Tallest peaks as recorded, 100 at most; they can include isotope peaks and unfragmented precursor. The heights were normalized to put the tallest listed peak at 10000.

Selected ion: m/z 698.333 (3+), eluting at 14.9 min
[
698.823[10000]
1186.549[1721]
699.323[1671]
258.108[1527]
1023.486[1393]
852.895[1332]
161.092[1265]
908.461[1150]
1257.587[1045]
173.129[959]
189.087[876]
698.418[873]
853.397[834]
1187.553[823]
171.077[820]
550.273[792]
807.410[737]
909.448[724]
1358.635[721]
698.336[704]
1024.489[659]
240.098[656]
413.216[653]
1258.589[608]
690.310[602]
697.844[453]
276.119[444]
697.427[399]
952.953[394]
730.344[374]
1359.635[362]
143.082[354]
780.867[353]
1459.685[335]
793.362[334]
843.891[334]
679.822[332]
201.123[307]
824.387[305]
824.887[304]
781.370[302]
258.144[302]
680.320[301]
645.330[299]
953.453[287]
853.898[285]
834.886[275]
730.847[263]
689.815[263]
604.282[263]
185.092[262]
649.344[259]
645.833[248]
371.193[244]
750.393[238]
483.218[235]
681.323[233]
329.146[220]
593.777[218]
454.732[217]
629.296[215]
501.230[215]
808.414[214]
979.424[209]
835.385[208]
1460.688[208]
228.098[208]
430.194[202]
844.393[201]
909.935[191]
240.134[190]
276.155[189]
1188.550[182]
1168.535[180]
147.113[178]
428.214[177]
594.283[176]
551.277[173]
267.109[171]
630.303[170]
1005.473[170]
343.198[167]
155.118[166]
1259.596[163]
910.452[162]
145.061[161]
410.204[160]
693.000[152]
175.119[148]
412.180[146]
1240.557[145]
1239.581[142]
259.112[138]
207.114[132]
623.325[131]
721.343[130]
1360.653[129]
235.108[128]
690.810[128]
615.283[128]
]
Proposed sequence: TSSLGSTTTAYDTGTVHHEK
Assignment confidence: high
PTMs: none
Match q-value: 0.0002
Precursor neutral mass: 2091.977 Da
Stretches of unproven order: T1-S2
Matched peaks:
147.113 y1
276.155 y2
413.216 y3
207.114 y3++
550.273 y4
649.344 y5
750.393 y6
807.410 y7
908.461 y8
454.732 y8++
1023.486 y9
1186.549 y10
593.777 y10++
1257.587 y11
629.296 y11++
1358.635 y12
679.822 y12++
1459.685 y13
730.344 y13++
780.867 y14++
824.387 y15++
852.895 y16++
952.953 y18++
189.087 b2
276.119 b3
258.144 y2-H2O
1005.473 y9-H2O
1168.535 y10-H2O
1239.581 y11-H2O
1240.557 y11-NH3
721.343 y13-H2O++
843.891 y16-H2O++
171.077 b2-H2O
258.108 b3-H2O
371.193 b4-H2O
428.214 b5-H2O
161.092 a2
698.336 precursor+++
145.061 internal GS
173.129 internal SL-CO
201.123 internal SL
235.108 internal AY
267.109 internal HE
259.112 b3-H2O isotope
551.277 y4 isotope
594.283 y10++ isotope
680.320 y12++ isotope
730.847 y13++ isotope
781.370 y14++ isotope
808.414 y7 isotope
824.887 y15++ isotope
844.393 y16-H2O++ isotope
853.397 y16++ isotope
853.898 y16++ 2nd isotope
953.453 y18++ isotope
1024.489 y9 isotope
1187.553 y10 isotope
1188.550 y10 2nd isotope
1258.589 y11 isotope
1259.596 y11 2nd isotope
1359.635 y12 isotope
1460.688 y13 isotope

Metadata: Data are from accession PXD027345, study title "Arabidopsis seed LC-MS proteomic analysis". Species: Arabidopsis thaliana. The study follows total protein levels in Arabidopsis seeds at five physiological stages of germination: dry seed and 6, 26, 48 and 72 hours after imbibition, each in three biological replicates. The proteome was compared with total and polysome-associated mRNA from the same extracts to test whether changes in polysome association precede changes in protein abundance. Sample conditions: strain: Columbia-0; material: germinating seeds; genotype: wild type; extract: total protein, chloroform/methanol precipitation, tryptic digest. Cleavage enzyme: trypsin. The fragmentation method was HCD, and the measurements were made on Q Exactive HF.